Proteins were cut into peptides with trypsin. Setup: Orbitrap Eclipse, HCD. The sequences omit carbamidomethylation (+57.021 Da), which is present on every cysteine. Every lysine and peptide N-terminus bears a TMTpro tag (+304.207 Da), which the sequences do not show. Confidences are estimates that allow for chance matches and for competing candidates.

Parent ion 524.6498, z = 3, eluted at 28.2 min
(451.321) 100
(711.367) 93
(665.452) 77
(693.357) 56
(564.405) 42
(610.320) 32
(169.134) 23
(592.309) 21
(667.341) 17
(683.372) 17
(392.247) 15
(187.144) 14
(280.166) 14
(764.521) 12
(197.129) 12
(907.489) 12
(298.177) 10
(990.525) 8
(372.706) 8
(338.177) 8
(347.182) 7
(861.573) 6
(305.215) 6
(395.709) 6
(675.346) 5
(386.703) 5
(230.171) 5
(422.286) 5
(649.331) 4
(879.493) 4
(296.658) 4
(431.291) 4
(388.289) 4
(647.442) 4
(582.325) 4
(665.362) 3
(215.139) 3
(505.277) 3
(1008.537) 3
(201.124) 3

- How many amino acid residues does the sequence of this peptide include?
  The peptide is 9 residues long.

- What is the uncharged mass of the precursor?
  The expression (m/z − 1.00728) × 3 evaluates to 1570.928 Da.

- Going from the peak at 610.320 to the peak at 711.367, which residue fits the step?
  The spacing comes out at 101.047. That corresponds to threonine (T), residue mass 101.048.

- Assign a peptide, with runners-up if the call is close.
  1. SMSTPVTLK 0.99

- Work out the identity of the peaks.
  y1 451.321, y2 564.405, y3 665.452, y4 764.521, y5 861.573, y5(2+) 431.291, b1 392.247, b3 610.320, b4 711.367, b6 907.489, b7 1008.537, y3-H2O 647.442, y5-H2O(2+) 422.286, b2-H2O 505.277, b3-H2O 592.309, b4-H2O 693.357, b7-H2O 990.525, a3 582.325, a4 683.372, a6 879.493, internal PV-CO 169.134, internal TL-CO 187.144, internal PV 197.129, internal VT 201.124, internal TL 215.139, internal TPV-H2O 280.166, internal TPV 298.177, whole tag 305.215